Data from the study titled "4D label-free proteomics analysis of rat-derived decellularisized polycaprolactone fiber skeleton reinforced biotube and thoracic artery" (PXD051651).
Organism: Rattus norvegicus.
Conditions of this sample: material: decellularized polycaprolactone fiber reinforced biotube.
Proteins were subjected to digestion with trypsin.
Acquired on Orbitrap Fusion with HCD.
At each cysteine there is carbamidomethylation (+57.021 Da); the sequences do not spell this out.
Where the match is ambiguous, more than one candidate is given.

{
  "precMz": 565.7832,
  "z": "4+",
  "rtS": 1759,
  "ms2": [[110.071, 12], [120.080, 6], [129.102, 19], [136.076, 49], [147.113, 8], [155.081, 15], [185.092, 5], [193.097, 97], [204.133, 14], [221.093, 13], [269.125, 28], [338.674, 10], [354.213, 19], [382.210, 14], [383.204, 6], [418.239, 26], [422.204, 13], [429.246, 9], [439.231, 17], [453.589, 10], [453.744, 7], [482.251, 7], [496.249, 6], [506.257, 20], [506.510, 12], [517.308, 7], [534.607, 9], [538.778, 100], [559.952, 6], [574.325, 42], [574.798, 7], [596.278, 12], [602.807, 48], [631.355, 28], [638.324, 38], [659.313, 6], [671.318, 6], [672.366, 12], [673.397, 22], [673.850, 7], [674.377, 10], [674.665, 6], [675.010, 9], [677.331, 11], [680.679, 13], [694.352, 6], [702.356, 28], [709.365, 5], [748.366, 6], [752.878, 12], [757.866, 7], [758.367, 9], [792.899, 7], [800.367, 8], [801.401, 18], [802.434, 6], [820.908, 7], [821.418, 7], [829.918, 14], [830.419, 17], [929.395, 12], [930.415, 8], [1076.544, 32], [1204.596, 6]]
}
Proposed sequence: GYPGNIGPTGAAGAP[Oxidation]GPHGSVGPAGK
Chance of being right: 90%
Alternatives: none
Mods: oxidation on P15
Molecular formula: C98H150N30O32
Share of listed intensity explained: 67%
Bonds covered: 16 of 25
Organism: Rattus norvegicus
Matched peaks: {"y1": 147.113, "y2": 204.133, "y5": 429.246, "y8": 672.366, "y10^2": 453.744, "y11^2": 482.251, "y12": 1076.544, "y12^2": 538.778, "y13^3": 383.204, "y14": 1204.596, "y14^2": 602.807, "y15^2": 638.324, "y16^2": 673.850, "y17^2": 702.356, "y18^2": 752.878, "y19^2": 801.401, "y19^3": 534.607, "y20^2": 829.918, "y24^3": 680.679, "b2": 221.093, "b7": 659.313, "y1-H2O": 129.102, "y4-H2O": 354.213, "y19-NH3^2": 792.899, "y20-H2O^2": 820.908, "a2": 193.097, "internal-PG": 155.081, "internal-AP[Oxidation]": 185.092, "internal-PGN": 269.125, "internal-PGNI": 382.210, "internal-PGNIG": 439.231, "immonium H": 110.071, "immonium Y": 136.076, "y20^2 isotope": 830.419}